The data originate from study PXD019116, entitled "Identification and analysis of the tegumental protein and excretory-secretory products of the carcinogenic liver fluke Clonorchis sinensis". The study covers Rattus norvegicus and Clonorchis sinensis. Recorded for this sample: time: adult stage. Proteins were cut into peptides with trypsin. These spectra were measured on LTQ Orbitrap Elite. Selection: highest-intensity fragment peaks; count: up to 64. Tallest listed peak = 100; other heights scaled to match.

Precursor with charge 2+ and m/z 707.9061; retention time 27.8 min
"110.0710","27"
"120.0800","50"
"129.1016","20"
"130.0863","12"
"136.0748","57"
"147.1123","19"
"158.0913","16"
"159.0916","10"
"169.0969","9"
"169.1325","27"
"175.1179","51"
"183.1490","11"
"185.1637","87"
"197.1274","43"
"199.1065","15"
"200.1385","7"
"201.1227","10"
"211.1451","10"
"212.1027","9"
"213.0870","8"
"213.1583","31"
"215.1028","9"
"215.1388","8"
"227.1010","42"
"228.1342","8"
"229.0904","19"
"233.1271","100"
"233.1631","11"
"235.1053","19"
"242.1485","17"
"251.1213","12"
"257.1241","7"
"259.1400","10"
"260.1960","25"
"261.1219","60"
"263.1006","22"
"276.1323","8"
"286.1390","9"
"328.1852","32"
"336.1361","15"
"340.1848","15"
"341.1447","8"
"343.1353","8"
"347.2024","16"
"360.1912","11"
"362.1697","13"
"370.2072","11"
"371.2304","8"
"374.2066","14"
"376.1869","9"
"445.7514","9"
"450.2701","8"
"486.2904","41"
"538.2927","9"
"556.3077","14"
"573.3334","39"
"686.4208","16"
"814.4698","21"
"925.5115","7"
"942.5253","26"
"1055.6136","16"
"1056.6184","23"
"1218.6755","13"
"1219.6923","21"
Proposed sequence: VPYLQQLPSTLR
Estimated confidence: 0.99
Molecular formula: C65H107N17O18; Calculated mass: 1413.7980 Da; Error: -0.2 ppm; Matched intensity: 29%
Peak identities: immonium Y = 136.0748, y1 = 175.1179, b2 = 197.1274, y5 = 573.3334, a2 = 169.1325, y8 = 942.5253, y7 = 814.4698, y9 = 1055.6136, y6 = 686.4208, y1-NH3 = 158.0913, int(PYL) = 374.2066, y5-NH3 = 556.3077, y10 = 1218.6755, int(LQQ) = 370.2072, b3 = 360.1912, int(PST) = 286.1390, y8-NH3 = 925.5115